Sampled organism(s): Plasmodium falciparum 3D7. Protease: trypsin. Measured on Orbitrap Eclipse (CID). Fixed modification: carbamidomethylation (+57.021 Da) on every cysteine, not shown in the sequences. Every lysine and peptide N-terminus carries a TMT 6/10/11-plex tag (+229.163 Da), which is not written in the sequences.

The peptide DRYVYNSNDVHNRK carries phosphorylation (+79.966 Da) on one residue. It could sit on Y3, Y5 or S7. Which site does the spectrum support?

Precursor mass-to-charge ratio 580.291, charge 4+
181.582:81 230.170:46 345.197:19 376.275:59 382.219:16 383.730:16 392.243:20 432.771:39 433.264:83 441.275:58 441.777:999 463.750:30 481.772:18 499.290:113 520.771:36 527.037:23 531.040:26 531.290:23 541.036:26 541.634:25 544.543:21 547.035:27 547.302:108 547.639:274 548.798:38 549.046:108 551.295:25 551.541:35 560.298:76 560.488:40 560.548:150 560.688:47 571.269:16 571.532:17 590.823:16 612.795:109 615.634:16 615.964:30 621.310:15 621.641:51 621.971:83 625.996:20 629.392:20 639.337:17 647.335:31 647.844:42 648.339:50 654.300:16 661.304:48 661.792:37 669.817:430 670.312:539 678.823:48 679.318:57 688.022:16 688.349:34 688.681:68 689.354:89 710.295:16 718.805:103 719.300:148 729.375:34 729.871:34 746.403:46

Putting the modification on S7 matches b5 2+ at 463.750 and b6 2+ at 520.771; putting it on Y5 does not. With the modification on S7 there is a fit to b4 2+ at 382.219, b5 2+ at 463.750 and b6 2+ at 520.771; with it on Y3 there is not. site: S7 | peptide: DRYVYNS[Phospho]NDVHNRK.

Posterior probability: 99%
Annotated peaks: y5 2+ = 441.777; b9-H3PO4 2+ = 669.817; y6 2+ = 499.290; y7-H2O 2+ = 547.302; b9 2+ = 718.805; y5-NH3 2+ = 433.264; y1 = 376.275; b4-NH3 = 746.403; whole tag = 230.170; y9-H3PO4 2+ = 647.844; b6 2+ = 520.771; y10-H3PO4 2+ 13C = 729.871; y10-H3PO4 2+ = 729.375; b3-NH3 = 647.335; b5 2+ = 463.750; y3-NH3 = 629.392; y4 2+ = 392.243; b1 = 345.197; y4-NH3 2+ = 383.730; y8-H3PO4 2+ = 590.823; b9-NH3 2+ = 710.295; b4 2+ = 382.219